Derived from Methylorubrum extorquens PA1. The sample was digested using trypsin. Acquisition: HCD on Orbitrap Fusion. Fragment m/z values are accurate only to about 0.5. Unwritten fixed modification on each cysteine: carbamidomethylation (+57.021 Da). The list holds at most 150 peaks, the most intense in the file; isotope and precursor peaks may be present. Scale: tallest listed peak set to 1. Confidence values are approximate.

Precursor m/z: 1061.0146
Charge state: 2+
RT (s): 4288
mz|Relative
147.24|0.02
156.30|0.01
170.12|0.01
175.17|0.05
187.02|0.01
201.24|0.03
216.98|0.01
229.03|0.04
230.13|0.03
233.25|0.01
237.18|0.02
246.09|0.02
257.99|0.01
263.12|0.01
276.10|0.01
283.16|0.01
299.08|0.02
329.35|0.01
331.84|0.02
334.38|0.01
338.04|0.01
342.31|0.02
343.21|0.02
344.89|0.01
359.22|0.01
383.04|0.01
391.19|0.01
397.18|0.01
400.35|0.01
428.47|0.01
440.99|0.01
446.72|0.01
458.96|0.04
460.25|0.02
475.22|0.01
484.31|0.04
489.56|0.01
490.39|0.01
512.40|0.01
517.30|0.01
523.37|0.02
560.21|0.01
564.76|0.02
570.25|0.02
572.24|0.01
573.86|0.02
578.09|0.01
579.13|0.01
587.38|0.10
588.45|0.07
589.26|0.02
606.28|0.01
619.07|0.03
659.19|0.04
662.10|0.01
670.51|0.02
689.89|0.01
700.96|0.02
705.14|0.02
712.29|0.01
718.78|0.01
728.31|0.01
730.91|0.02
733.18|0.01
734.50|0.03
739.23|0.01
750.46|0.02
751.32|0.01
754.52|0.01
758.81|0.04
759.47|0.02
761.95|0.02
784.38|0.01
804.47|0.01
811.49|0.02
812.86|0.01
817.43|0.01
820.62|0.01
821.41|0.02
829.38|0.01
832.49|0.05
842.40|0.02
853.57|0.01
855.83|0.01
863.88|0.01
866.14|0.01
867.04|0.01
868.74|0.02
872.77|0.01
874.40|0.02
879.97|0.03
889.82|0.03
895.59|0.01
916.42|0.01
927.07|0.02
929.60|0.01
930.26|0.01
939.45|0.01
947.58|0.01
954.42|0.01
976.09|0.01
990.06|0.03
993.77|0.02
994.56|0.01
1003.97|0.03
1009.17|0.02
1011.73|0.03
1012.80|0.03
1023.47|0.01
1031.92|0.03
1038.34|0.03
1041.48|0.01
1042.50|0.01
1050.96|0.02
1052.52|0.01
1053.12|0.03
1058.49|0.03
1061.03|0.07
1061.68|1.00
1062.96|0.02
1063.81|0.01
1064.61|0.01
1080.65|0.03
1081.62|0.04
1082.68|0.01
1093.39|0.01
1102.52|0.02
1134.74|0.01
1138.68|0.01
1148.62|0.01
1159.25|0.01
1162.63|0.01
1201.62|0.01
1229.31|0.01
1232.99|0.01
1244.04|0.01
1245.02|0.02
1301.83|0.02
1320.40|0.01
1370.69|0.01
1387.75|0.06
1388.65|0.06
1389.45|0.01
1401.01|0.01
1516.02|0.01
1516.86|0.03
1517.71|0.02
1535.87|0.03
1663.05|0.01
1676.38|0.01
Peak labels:
147.24  y1+
201.24  a2+
229.03  b2+
246.09  y2+
342.31  y3-NH3+
359.22  y3+
458.96  b4+
490.39  y4+
587.38  y5+
606.28  b5+
734.50  b6+
758.81  y14++
804.47  b7-NH3+
821.41  b7+
993.77  y9+
1003.97  y18++
1023.47  b9-H2O+
1041.48  b9+
1042.50  b9+ iso1
1080.65  y10+
1387.75  y13+
1388.65  y13+ iso1
1663.05  y15+
Candidate: DIDDFKSGYSYTAAPMIVK
Reliability: high
Molecular formula: C96H145N21O31S | Precursor mass error: +0.5 ppm | Bonds covered: 13 of 18 | Stretches of unproven order: G8-Y9, Y11-A14